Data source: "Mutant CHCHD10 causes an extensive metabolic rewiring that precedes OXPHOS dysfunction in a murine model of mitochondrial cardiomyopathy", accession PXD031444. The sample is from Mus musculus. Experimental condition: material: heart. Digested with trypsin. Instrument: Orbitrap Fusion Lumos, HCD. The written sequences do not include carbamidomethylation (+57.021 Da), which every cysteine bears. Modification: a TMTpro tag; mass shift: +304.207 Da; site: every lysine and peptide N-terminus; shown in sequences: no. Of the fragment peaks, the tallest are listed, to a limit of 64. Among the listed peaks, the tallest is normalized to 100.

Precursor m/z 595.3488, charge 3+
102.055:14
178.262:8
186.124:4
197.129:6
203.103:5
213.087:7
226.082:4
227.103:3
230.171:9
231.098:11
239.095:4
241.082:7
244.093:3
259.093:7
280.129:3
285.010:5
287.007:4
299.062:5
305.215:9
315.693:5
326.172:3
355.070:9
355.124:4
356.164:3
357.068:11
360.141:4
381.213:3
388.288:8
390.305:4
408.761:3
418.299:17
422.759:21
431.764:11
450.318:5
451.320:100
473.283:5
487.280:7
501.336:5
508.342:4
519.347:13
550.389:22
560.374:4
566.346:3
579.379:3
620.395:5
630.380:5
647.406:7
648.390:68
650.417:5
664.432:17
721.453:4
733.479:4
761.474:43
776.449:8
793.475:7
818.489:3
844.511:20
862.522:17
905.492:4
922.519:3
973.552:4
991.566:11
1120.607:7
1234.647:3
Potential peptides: {"ITELTEENVK": 0.99}
Mods: only the fixed ones; Precursor error: +1.2 ppm; Share of listed intensity explained: 73%; Bonds covered: 9 of 9
What each peak is: 102.055: imm. E; 203.103: int TE-CO; 213.087: int TE-H2O; 226.082: int EN-H2O; 231.098: int TE; 241.082: int EE-H2O; 244.093: int EN; 259.093: int EE; 305.215: whole tag; 360.141: int TEE; 390.305: a1; 418.299: b1; 451.320: y1; 501.336: b2-H2O; 519.347: b2; 550.389: y2; 620.395: a3; 630.380: b3-H2O; 647.406: y3-NH3; 648.390: b3; 664.432: y3; 733.479: a4; 761.474: b4; 776.449: y4-NH3; 793.475: y4; 844.511: b5-H2O; 862.522: b5; 905.492: y5-NH3; 922.519: y5; 973.552: b6-H2O; 991.566: b6; 1120.607: b7; 1234.647: b8